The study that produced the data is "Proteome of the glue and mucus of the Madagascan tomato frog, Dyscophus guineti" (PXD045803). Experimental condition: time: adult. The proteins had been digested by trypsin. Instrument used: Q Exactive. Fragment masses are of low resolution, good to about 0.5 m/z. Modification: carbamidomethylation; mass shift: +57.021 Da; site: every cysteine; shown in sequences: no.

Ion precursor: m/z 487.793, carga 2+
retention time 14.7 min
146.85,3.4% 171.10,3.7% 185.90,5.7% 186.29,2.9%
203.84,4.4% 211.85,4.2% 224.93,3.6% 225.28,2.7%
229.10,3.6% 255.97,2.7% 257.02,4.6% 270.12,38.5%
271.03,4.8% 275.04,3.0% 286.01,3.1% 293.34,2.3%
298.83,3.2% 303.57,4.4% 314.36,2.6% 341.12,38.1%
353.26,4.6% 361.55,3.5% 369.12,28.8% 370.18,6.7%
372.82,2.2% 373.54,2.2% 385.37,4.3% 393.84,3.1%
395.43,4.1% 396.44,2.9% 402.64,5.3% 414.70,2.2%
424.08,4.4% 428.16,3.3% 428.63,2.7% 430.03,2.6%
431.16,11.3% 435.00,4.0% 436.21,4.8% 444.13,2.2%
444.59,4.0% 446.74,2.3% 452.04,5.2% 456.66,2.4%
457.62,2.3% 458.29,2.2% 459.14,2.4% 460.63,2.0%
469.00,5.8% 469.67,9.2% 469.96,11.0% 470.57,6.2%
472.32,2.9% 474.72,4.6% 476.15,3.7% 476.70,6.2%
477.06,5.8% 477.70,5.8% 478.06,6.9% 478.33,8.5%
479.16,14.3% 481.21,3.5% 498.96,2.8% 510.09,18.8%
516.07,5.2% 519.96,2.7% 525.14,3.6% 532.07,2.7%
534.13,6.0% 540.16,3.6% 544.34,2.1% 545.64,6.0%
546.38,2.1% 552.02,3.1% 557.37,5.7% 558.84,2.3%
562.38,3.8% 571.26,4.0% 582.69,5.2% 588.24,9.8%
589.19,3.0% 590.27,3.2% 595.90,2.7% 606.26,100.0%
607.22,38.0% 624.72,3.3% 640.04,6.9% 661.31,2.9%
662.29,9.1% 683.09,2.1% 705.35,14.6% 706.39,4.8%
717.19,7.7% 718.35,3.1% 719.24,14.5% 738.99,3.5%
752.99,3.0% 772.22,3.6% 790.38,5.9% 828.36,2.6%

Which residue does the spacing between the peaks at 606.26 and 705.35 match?
Observed difference: 99.09. Matching residue: valine (V). Residue mass: 99.07.

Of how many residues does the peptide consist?
The peptide has 10 residues.

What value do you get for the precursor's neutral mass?
Multiplying (m/z − 1.00728) by 2 gives a neutral mass of 973.571 Da.

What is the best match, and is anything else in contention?
#1 LGVVPPGHAK, probability 0.95

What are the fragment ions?
171.10  b(2)
270.12  b(3)
341.12  a(4)
369.12  b(4)
370.18  b(4) isotope
431.16  y(9) 2+
588.24  y(6)-H2O
606.26  y(6)
607.22  y(6) isotope
705.35  y(7)
706.39  y(7) isotope
828.36  b(9)

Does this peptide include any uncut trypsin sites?
It has none.